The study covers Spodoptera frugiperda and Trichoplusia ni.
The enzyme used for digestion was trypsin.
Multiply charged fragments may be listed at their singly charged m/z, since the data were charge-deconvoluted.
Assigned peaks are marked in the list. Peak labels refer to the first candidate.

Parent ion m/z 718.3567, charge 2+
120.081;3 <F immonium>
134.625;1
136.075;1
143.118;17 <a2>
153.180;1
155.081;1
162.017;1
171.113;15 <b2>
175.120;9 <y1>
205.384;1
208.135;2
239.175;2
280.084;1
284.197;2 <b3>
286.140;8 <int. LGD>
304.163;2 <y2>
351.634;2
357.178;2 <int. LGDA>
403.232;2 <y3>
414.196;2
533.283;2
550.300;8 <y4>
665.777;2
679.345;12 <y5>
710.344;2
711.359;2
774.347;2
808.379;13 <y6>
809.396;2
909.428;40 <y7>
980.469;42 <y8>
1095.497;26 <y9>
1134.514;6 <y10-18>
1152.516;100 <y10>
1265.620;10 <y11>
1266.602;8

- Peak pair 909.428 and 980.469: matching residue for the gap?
  Gap of 71.041 observed, consistent with residue mass 71.037 for alanine (A).

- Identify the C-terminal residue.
  Arginine [R].

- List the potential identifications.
  GLLGDATEEFVER
Match confidence: 99%